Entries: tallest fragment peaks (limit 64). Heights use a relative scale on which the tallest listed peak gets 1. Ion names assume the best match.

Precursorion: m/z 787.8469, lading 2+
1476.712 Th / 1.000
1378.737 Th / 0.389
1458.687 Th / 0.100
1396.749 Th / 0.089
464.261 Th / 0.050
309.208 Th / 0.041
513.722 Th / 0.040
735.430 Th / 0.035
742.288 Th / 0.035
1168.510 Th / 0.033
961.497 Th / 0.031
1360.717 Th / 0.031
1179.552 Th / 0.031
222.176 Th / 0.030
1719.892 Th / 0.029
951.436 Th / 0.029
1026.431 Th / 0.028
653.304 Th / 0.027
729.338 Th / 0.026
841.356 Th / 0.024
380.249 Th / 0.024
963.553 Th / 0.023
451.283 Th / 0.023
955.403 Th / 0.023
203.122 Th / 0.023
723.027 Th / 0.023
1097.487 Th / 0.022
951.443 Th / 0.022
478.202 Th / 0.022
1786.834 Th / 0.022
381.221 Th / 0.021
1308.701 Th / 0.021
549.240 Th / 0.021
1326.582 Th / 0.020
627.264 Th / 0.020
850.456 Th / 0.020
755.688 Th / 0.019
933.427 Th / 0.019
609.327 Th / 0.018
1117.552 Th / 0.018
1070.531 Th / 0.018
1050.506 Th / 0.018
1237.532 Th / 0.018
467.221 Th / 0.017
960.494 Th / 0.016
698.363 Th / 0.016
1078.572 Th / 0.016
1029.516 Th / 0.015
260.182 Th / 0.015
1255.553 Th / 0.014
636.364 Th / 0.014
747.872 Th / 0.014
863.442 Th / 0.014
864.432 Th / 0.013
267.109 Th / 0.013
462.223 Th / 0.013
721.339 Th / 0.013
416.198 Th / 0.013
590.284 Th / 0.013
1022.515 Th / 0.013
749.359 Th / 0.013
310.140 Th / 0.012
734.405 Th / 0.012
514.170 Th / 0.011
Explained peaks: y(3) (309.208) | b(9)-98(2+) (513.722) | y(8) (735.430) | b(6)-98 (742.288) | b(11)-98 (1168.510) | y(2) (222.176) | b(9)-98 (1026.431) | b(7)-98 (841.356) | y(4) (380.249) | y(10) (963.553) | y(5) (451.283) | b(8)-98 (955.403) | b(8)-98(2+) (478.202) | b(10)-98(2+) (549.240) | b(13)-98 (1326.582) | b(5)-98 (627.264) | y(9) (850.456) | y(11) (1078.572) | b(12)-98 (1255.553) | y(7) (636.364)
Best hit: S[Phospho]R[Label:13C(6)]S[Phospho]DIDVNAAASAK[Label:2H(4)] (99%)
Mods: phosphorylation on S1, a heavy SILAC label on R2, phosphorylation on S3 and a SILAC label on K14
Chemical formula: C50[13C]6H95[2H]4N19O29P2
Calculated mass: 1573.6784 Da
Precursor error: +0.6 ppm
Matched intensity: 18%
Backbone bonds with an ion: 9 of 13
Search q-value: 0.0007
Protein match: CLIP-associating protein 1 (CLASP1, Q7Z460)
Position in protein: 598-611
Observed mass: 1573.679 Da

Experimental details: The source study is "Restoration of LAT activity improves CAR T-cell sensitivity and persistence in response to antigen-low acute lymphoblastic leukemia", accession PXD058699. The analysed material came from Homo sapiens. The proteins had been digested by trypsin. The mass spectrometer used for acquisition was Q Exactive HF-X. Note that fragments of known charge are reported as if singly charged.